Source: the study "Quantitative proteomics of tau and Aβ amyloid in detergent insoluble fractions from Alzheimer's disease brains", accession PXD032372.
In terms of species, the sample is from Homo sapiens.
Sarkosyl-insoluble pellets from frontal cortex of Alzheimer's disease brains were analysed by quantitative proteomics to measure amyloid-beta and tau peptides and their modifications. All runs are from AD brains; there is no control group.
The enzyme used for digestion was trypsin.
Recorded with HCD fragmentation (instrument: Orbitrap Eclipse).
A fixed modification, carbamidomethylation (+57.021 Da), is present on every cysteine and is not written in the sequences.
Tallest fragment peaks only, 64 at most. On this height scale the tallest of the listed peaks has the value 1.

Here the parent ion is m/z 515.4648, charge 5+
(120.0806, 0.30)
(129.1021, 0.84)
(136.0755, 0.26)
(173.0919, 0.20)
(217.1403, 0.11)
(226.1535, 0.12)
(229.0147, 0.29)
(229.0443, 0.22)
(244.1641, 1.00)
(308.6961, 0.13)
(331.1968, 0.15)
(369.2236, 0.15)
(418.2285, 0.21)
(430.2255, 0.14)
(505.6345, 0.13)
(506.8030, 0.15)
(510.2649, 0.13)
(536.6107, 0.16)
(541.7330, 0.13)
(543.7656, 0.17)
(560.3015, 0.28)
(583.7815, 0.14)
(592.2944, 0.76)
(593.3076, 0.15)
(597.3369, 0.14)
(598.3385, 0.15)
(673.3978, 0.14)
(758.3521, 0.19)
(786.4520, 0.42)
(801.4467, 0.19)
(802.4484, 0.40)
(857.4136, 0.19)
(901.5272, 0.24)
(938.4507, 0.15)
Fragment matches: 244.16 = y2 +PK, 331.20 = y3 +S, 418.23 = y4 +S, 938.45 = y9, 430.23 = b4, 543.77 = b9²⁺, 593.31 = b10²⁺ +V, 129.10 = y1-H2O, 226.15 = y2-H2O, 120.08 = immonium F, 136.08 = immonium Y
Match: VSKDEHFDKVTVLHYSGNVSSPK (confidence 0.90)
Modifications: none
Formula: C114H177N31O37
Cleavages seen: 7 of 22
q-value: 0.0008
Protein: Ankyrin-3 (ANK3, Q12955)
Residues: 2530-2552
Organism: Homo sapiens
Observed mass: 2572.288 Da
Residues the ladder does not order: V1-D4, E5-K9, T11-H14, Y15-V19, P22-K23